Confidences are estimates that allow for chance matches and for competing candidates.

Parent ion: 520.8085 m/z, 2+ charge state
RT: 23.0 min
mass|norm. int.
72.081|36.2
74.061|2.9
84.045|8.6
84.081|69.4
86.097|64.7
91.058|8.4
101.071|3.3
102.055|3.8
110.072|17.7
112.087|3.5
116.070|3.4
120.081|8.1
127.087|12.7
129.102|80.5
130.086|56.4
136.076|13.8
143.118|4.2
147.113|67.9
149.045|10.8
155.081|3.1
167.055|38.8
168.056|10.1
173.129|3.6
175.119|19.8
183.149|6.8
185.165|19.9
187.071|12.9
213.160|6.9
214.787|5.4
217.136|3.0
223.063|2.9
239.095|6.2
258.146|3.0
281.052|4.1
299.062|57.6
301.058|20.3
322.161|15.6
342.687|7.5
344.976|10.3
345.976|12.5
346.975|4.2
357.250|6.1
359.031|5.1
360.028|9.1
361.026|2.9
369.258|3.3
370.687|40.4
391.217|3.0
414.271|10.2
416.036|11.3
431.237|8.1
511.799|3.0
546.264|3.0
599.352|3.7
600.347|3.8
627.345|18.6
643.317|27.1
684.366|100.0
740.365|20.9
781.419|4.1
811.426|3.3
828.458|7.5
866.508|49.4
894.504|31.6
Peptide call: VIREEGPLK
Confidence: 99%
Mods: none | Elemental formula: C46H81N13O14 | Matched intensity: 59% | Observed mass: 1039.602 Da | Order not shown by the fragments: V1-I2
Fragment matches:
V immonium 72.081
E-H2O immonium 84.045
K-NH3 immonium 84.081
L/I immonium 86.097
E immonium 102.055
R-NH3 immonium 112.087
y1-H2O 129.102
y1-NH3 130.086
y1 147.113
a2 185.165
b2 213.160
b6^2 342.687
y3 357.250
b3 369.258
b7^2 391.217
y4 414.271
p-H2O^2 511.799
a5 599.352
b5 627.345
b6 684.366
b7 781.419
y7-NH3 811.426
y7 828.458
a8 866.508
b8 894.504

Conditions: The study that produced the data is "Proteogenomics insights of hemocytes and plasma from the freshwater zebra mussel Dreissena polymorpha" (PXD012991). The biological material was derived from Dreissena polymorpha. The enzyme used for digestion was trypsin. The measurements were made on Q Exactive.